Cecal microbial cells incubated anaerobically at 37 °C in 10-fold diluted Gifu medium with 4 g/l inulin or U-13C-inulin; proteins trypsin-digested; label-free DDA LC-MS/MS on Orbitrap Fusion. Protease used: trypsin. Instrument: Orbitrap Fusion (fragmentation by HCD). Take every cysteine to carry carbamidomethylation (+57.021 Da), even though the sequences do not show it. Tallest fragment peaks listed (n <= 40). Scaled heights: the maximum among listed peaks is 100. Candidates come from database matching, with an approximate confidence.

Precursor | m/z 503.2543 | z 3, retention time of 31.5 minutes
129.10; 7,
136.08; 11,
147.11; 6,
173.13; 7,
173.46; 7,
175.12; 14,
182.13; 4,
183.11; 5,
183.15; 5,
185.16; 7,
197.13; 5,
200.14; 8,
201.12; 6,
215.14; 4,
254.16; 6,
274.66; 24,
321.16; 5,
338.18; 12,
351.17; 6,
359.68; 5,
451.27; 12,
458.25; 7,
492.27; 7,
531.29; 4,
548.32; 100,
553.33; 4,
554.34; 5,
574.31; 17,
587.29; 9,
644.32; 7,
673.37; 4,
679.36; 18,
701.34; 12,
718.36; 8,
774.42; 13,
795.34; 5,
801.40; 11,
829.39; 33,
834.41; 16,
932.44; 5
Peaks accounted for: y1+ +R = 175.12, y2+ +Y = 338.18, y3+ +L = 451.27, y4+ +P = 548.32, y4++ = 274.66, y5+ +M = 679.36, b2+ +RP = 254.16, b4+ +GF = 458.25, b5+ +E = 587.29, b6+ +G = 644.32, b7+ +G = 701.34, b7++ = 351.17, b8+ +Q = 829.39, y2-NH3+ = 321.16, y4-NH3+ = 531.29, a8+ = 801.40, imm Y = 136.08
Call: RPGFEGGQMPLYR
Confidence: very strong
Mods: none
Molecular formula: C67H102N20O18S
Precursor mass error: +0.6 ppm
Intensity explained: 65%
Bonds covered: 10 of 12
Neutral mass: 1506.741 Da
Residues the ladder does not order: R1-P2, G3-F4